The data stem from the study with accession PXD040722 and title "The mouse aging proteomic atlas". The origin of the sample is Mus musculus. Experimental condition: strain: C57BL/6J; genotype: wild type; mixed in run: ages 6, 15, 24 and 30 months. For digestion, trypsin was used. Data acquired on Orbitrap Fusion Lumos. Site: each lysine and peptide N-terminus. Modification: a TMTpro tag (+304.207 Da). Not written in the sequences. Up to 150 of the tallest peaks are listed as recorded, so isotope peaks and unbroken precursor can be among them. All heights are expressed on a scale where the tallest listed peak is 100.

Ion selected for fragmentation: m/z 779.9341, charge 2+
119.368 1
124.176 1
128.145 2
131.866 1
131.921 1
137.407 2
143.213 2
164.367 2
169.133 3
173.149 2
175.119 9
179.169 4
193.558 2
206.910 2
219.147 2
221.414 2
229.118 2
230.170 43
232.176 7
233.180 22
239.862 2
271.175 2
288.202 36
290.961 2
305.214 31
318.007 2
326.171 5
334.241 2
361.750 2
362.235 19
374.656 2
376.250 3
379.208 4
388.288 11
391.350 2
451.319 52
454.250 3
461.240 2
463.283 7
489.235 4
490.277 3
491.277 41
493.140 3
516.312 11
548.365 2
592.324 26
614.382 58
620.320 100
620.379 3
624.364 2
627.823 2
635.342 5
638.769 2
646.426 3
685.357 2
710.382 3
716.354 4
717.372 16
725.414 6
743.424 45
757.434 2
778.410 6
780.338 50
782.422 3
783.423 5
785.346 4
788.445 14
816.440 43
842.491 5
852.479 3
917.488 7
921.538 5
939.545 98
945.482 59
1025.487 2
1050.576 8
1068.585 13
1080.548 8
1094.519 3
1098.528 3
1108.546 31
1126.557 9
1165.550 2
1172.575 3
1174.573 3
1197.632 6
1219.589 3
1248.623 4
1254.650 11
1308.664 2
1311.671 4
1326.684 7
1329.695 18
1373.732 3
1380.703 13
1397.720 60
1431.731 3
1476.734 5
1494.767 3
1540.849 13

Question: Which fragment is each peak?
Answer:
* 451.319 = y(1)
* 614.382 = y(2)
* 743.424 = y(3)
* 842.491 = y(4)
* 939.545 = y(5)
* 1068.585 = y(6)
* 1197.632 = y(7)
* 362.235 = b(1)
* 491.277 = b(2)
* 620.320 = b(3)
* 717.372 = b(4)
* 816.440 = b(5)
* 945.482 = b(6)
* 1108.546 = b(7)
* 725.414 = y(3)-H2O
* 921.538 = y(5)-H2O
* 1050.576 = y(6)-H2O
* 334.241 = a(1)
* 463.283 = a(2)
* 592.324 = a(3)
* 788.445 = a(5)
* 917.488 = a(6)
* 1080.548 = a(7)
* 229.118 = int(VE)
* 326.171 = int(EPV)
* 489.235 = int(PVEY)
* 305.214 = whole tag

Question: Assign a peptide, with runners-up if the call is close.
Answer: GEEPVEYK
Confidence: 0.99

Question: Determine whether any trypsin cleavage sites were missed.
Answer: No.

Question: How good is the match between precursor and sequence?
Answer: The theoretical value, m/z 779.9341, yields a relative error of +0.1 ppm.

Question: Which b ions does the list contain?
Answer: b1, b2, b3, b4, b5, b6 and b7.

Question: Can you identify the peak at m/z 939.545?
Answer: m/z 939.545 represents y(5), namely the last 5 residues (PVEYK), charge 1+.